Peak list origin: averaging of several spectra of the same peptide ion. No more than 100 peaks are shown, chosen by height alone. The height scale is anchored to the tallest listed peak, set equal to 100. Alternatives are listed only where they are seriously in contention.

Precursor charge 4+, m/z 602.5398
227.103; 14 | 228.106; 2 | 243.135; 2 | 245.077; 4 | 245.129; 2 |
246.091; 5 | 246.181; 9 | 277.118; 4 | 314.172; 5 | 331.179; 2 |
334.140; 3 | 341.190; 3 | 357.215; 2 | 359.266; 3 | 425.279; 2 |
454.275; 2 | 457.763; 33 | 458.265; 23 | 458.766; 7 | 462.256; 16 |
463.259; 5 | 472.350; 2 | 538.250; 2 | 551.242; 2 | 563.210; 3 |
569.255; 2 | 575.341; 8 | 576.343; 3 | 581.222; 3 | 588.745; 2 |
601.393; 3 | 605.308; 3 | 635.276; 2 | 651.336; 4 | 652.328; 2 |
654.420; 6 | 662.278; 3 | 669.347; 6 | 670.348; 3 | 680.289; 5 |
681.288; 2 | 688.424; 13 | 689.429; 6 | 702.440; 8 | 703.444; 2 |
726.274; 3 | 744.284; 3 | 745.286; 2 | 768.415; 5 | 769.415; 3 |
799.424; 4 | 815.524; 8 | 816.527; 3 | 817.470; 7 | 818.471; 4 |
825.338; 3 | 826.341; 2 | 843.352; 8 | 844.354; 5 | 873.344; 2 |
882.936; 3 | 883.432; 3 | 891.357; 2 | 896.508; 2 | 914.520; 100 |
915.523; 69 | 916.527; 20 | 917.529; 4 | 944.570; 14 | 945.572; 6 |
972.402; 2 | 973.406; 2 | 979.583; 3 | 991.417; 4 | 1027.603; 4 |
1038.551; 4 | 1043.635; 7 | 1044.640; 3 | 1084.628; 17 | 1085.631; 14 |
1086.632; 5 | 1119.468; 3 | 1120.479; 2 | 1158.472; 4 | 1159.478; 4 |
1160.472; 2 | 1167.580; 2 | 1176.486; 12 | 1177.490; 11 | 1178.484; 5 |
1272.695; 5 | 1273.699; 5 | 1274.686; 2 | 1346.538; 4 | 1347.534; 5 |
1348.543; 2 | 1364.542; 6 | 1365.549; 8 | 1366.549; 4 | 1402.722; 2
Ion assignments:
mz,ion
246.18,y2 +VK
462.26,y4 +SE
575.34,y5 +I
688.42,y6 +L
817.47,y7 +E
914.52,y8 +P
457.76,y8(2+)
1027.60,y9 +L
1084.63,y10 +G
551.24,b6
680.29,b7 +E
843.35,b8 +Y
1119.47,b10 +FE
1176.49,b11 +G
357.22,y3-18
896.51,y8-18
662.28,b7-18
825.34,b8-18
972.40,b9-18
1158.47,b11-18
227.10,int PE
243.14,int EL
277.12,int FE
334.14,int FEG
669.35,int PELISE
228.11,int PE isotope
458.27,y8(2+) isotope
458.77,y8(2+) 2nd isotope
463.26,y4 isotope
576.34,y5 isotope
670.35,int PELISE isotope
681.29,b7 isotope
689.43,y6 isotope
818.47,y7 isotope
826.34,b8-18 isotope
844.35,b8 isotope
915.52,y8 isotope
916.53,y8 2nd isotope
917.53,y8 3rd isotope
973.41,b9-18 isotope
1085.63,y10 isotope
1086.63,y10 2nd isotope
1120.48,b10 isotope
1159.48,b11-18 isotope
1160.47,b11-18 2nd isotope
1177.49,b11 isotope
1178.48,b11 2nd isotope
Putative peptide: VSGGSYEYFEGM(ox)GLPELISEVK
Match confidence: very strong, 99%
Other contenders: nothing close
Modifications: oxidation on M12 | Elemental formula: C108H163N23O37S | Theoretical neutral mass: 2406.1301 Da | Bond coverage: 13 of 21 | Protein's organism: Escherichia coli | Stretches of unproven order: V1-Y6, F9-E10, S19-E20, V21-K22

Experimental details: The sample was taken from Escherichia coli. Fragmentation was done with HCD.